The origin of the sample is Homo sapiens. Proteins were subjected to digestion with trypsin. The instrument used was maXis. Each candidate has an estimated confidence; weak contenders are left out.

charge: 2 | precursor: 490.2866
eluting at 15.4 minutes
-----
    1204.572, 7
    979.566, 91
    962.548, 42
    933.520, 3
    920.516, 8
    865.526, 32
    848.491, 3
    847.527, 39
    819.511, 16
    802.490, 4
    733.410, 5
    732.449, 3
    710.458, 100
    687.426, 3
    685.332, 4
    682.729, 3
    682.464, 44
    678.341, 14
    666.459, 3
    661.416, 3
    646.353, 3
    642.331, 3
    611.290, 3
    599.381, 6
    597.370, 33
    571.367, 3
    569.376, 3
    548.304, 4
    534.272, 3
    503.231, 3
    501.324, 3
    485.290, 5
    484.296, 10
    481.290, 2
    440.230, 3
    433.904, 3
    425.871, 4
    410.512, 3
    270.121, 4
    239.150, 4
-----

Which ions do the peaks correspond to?
270.121 -> y(2) +HN; 484.296 -> b(4); 597.370 -> b(5) +L; 710.458 -> b(6) +L; 847.527 -> b(7) +H; 239.150 -> b(2)-17; 569.376 -> a(5); 682.464 -> a(6); 481.290 -> p-18^2

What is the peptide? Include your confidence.
VRVELLHN (probable)

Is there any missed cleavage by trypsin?
1 (after R2).